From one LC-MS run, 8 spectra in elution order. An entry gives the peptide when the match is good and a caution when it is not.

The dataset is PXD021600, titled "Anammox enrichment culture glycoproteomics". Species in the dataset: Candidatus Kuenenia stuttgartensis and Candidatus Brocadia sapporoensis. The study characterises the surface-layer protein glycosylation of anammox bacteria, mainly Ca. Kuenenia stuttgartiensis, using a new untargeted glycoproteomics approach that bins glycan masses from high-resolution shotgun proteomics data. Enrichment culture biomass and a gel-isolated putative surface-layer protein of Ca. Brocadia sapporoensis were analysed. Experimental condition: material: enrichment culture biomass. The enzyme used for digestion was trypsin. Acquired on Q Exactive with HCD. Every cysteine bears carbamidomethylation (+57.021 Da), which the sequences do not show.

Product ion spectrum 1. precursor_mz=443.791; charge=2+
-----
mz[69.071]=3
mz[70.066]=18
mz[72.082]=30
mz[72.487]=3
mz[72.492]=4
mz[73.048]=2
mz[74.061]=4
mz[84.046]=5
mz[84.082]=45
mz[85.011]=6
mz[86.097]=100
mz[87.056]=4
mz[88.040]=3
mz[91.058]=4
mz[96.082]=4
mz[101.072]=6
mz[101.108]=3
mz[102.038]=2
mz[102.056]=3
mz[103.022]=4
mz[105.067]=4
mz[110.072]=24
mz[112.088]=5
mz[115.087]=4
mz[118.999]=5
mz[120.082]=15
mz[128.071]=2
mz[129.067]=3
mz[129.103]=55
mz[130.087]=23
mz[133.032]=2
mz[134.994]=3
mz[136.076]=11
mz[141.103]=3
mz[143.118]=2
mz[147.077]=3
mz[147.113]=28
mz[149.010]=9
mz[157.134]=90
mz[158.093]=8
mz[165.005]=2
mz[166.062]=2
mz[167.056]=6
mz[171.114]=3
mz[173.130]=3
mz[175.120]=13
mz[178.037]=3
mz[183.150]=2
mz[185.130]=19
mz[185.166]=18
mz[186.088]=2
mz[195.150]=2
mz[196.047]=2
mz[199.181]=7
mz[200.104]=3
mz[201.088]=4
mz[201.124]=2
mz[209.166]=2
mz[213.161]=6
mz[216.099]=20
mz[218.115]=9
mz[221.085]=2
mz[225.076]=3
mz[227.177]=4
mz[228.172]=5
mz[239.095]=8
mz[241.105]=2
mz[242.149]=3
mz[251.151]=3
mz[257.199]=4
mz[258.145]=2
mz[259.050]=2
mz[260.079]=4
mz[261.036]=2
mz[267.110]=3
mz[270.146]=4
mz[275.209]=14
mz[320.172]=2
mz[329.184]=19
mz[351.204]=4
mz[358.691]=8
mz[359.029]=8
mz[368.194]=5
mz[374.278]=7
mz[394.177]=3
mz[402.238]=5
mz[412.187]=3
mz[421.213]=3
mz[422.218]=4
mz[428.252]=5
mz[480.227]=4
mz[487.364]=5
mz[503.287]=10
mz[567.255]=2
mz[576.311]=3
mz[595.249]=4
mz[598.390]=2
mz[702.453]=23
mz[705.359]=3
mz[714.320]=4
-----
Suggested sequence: AISQIVKK
Confidence: favoured
Explained peaks:
| m/z | ion |
|---|---|
| 72.08 | imm(V) |
| 84.05 | imm(Q-NH3) |
| 84.08 | imm(K-NH3) |
| 86.10 | imm(L/I) |
| 101.07 | imm(Q) |
| 101.11 | imm(K) |
| 129.10 | y1-H2O |
| 130.09 | y1-NH3 |
| 147.11 | y1 |
| 157.13 | a2 |
| 185.13 | b2 |
| 257.20 | y2-H2O |
| 275.21 | y2 |
| 329.18 | int ISQ |
| 374.28 | y3 |
| 428.25 | int SQIV |
| 487.36 | y4 |
| 598.39 | y5-NH3 |
| 702.45 | y6 |

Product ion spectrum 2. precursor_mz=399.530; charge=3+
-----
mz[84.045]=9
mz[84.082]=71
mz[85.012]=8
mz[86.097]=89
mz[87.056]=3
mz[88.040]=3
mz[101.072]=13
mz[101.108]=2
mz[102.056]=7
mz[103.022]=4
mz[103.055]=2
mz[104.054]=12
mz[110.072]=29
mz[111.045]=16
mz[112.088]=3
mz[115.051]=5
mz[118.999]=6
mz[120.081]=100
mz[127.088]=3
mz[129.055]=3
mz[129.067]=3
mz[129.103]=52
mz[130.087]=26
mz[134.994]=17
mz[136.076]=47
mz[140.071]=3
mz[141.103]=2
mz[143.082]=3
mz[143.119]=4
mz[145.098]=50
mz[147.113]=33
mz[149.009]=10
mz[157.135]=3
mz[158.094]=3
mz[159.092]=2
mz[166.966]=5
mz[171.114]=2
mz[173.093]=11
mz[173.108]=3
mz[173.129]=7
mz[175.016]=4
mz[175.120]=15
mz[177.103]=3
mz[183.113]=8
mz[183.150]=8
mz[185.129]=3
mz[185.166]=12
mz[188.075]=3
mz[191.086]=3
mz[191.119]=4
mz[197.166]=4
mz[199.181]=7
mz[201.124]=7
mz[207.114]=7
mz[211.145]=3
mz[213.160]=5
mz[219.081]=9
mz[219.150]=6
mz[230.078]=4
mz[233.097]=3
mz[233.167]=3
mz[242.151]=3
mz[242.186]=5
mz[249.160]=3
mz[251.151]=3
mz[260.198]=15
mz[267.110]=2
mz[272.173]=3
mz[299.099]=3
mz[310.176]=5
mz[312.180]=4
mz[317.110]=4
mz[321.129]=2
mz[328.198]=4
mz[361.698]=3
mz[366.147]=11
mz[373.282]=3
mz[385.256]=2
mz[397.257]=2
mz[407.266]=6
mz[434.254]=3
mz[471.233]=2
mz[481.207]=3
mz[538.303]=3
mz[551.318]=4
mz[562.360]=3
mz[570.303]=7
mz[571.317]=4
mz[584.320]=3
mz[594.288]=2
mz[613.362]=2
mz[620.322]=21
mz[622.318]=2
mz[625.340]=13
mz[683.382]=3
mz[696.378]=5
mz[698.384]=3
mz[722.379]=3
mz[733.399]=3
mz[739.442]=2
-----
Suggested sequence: none found

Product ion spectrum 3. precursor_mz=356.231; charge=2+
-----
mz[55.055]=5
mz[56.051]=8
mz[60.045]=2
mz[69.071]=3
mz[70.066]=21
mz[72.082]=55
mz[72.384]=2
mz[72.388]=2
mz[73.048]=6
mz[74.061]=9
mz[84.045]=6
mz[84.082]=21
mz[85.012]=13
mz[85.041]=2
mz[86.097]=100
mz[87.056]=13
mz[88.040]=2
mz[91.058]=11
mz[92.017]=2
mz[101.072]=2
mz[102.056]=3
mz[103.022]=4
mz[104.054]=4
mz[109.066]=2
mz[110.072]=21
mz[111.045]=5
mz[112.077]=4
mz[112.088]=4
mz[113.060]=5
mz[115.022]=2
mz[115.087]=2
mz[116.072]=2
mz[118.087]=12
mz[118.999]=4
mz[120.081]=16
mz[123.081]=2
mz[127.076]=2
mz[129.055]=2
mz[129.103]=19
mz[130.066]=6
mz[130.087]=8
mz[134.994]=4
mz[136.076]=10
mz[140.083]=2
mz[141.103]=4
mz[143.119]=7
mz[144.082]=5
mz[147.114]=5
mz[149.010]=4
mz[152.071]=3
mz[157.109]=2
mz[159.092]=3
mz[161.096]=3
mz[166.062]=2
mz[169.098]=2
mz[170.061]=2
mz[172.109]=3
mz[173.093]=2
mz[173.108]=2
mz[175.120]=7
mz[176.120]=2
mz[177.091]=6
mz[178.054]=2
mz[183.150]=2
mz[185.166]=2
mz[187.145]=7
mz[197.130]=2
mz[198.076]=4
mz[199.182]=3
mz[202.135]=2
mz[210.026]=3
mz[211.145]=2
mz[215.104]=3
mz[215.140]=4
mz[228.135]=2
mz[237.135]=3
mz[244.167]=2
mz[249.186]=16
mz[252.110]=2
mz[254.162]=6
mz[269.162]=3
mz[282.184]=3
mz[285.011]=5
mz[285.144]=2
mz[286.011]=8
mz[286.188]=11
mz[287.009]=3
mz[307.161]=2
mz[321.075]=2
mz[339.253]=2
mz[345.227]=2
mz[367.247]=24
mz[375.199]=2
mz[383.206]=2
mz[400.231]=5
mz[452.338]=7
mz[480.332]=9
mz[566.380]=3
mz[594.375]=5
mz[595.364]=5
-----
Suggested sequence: no confident match

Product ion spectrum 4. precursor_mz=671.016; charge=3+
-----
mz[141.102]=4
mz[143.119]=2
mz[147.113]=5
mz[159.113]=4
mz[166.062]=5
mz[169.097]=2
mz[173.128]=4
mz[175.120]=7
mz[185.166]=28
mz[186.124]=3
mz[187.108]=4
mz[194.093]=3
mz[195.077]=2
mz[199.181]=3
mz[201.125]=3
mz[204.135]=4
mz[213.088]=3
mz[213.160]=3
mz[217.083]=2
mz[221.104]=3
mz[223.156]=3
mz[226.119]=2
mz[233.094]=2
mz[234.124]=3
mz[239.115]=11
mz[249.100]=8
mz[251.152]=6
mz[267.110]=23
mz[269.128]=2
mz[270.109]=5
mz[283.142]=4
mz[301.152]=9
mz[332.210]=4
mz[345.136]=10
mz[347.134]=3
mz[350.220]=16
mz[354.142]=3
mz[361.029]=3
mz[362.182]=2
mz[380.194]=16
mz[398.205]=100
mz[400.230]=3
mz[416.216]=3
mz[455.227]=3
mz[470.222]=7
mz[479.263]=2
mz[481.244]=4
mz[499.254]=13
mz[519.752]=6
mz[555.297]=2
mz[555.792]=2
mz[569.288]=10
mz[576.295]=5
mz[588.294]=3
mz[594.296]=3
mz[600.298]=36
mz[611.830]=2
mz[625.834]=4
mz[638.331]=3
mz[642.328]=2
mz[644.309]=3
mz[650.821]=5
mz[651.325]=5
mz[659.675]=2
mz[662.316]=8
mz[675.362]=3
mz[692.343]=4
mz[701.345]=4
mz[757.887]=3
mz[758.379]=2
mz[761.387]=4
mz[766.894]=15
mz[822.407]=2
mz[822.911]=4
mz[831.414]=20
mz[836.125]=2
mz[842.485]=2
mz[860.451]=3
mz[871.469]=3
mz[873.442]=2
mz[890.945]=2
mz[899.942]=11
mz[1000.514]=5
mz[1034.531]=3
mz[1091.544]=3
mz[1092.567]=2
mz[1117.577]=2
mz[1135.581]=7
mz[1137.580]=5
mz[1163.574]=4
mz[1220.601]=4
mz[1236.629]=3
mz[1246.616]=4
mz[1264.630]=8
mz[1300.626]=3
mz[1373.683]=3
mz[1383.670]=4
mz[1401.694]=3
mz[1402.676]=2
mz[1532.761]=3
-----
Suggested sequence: VSASAVLHADETGWRLNGK
Confidence: favoured
Explained peaks:
| m/z | ion |
|---|---|
| 147.11 | y1 |
| 159.11 | a2 |
| 169.10 | b2-H2O |
| 186.12 | y2-H2O |
| 187.11 | b2 |
| 204.14 | y2 |
| 301.15 | y3-NH3 |
| 350.22 | int VLH |
| 398.21 | b5-H2O |
| 416.22 | b5 |
| 588.29 | y10²⁺ |
| 692.34 | y12²⁺ |
| 1163.57 | b12-H2O |
| 1220.60 | b13-H2O |
| 1246.62 | y11 |
| 1383.67 | y12 |

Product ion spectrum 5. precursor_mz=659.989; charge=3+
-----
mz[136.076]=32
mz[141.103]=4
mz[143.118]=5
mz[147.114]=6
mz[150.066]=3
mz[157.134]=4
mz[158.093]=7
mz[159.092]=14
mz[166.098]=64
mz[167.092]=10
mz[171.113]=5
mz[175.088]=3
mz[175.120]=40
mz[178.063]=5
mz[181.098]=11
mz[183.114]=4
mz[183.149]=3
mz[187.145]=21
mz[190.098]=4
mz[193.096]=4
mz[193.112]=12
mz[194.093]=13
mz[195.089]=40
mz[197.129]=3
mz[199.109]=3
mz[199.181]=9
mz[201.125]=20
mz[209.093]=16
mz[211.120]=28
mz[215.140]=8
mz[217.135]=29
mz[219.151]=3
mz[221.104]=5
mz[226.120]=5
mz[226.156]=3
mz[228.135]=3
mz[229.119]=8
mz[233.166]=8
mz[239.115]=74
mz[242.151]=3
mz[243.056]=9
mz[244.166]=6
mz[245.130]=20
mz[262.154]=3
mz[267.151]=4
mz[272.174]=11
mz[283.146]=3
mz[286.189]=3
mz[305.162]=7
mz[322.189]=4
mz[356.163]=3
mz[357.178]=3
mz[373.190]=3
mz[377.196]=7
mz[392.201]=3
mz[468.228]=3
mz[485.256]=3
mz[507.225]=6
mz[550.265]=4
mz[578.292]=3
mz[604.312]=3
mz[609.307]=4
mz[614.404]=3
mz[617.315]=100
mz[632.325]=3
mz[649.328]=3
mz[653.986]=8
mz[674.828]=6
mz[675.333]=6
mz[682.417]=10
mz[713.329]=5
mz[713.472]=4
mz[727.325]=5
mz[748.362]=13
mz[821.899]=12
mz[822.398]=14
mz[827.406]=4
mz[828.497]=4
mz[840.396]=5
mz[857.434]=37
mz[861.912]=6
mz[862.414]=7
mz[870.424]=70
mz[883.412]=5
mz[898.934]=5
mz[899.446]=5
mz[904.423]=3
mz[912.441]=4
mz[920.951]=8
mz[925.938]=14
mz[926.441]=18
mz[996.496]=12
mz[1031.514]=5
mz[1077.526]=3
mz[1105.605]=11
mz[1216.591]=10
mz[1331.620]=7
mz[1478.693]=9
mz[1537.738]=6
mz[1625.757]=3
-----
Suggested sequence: unidentified

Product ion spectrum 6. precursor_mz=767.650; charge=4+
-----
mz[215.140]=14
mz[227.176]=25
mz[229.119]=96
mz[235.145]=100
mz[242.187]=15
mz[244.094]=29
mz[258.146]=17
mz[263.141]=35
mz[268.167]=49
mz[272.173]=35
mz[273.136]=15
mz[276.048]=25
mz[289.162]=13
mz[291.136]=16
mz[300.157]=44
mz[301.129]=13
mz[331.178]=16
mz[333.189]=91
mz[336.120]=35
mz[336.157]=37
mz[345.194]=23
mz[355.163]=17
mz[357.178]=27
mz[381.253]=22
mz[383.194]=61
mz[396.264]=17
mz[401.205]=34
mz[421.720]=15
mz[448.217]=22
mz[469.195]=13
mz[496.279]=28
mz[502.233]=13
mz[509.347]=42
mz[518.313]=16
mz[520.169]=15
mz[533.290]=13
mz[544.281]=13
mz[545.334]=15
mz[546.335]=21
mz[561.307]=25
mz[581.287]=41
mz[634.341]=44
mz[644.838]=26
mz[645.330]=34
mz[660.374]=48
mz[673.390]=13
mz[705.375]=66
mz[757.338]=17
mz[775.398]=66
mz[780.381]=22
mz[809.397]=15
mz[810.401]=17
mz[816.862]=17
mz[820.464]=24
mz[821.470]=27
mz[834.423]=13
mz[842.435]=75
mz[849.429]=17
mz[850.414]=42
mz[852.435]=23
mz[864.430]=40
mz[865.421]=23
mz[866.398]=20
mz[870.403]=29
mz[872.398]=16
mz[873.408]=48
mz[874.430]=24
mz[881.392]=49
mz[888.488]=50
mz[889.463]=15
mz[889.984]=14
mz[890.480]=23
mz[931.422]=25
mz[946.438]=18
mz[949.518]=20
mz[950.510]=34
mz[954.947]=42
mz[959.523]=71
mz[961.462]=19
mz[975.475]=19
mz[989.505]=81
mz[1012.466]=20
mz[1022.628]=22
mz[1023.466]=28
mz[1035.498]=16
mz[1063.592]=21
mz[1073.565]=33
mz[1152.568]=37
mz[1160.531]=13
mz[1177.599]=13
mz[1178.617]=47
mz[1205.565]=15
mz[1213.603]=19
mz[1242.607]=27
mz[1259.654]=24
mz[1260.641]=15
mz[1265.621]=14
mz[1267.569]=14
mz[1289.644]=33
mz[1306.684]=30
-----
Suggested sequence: DIATIKPVAIHYGEGVNHYFHATLMNR
Confidence: secure
Formula: C139H211N39O38S
Calculated mass: 3066.5498 Da
Intensity explained: 33%
Protein: Nitrite oxidoreductase subunit A (narG, Q1PZD8)
Protein's organism: Kuenenia stuttgartiensis
Explained peaks:
| m/z | ion |
|---|---|
| 229.12 | b2 |
| 244.09 | int GEG |
| 268.17 | int PVA |
| 289.16 | y2 |
| 300.16 | b3 |
| 381.25 | int PVAI |
| 383.19 | b4-H2O |
| 396.26 | int KPVA |
| 401.21 | b4 |
| 421.72 | y7²⁺ |
| 496.28 | b5-H2O |
| 518.31 | int PVAIH |
| 533.29 | y4 |
| 634.34 | y5 |
| 705.38 | y6 |
| 780.38 | y13²⁺ |
| 809.40 | y21³⁺ |
| 842.44 | y7 |
| 873.41 | y15²⁺ |
| 889.98 | b17²⁺ |
| 890.48 | b17²⁺+i |
| 946.44 | y16-NH3²⁺ |
| 954.95 | y16²⁺ |
| 989.51 | y8 |
| 1022.63 | b10 |
| 1152.57 | y9 |
| 1213.60 | y21²⁺ |

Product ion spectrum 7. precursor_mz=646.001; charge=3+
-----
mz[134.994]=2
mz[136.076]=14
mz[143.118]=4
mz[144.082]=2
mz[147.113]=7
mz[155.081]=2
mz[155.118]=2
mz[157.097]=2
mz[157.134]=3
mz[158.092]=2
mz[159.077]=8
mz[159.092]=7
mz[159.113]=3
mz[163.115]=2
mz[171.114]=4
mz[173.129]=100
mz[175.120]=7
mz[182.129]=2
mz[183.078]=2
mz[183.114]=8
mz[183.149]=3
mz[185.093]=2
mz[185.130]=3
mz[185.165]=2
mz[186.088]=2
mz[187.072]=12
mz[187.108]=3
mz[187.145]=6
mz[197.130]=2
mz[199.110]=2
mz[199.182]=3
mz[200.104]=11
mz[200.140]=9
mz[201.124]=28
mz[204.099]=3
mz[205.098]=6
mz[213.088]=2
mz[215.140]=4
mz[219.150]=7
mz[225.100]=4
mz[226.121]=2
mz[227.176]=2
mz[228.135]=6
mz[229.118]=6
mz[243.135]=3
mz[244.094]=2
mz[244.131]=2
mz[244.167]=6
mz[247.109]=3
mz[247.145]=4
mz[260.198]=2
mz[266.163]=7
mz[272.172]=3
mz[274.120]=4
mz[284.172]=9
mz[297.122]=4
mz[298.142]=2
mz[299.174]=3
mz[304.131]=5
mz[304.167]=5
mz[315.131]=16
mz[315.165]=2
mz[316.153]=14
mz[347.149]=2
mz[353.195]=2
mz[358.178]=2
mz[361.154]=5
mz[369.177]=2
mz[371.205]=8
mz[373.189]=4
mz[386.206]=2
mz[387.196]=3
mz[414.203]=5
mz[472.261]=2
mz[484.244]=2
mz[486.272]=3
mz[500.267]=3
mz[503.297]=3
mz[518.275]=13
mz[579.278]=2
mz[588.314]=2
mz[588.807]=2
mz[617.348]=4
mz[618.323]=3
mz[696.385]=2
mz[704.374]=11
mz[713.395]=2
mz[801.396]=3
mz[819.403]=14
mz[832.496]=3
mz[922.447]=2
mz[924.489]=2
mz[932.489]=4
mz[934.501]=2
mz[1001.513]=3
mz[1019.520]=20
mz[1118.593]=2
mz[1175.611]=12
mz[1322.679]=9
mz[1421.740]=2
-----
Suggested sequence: none found

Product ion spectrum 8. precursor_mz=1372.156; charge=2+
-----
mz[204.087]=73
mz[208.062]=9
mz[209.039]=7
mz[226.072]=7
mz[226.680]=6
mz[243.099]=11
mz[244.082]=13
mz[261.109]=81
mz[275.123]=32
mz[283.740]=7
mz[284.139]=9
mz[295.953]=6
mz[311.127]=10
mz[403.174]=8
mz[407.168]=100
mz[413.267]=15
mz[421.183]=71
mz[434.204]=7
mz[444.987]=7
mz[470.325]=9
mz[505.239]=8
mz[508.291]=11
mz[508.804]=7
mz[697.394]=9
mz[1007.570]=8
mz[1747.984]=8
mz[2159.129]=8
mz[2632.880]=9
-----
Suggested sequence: unassigned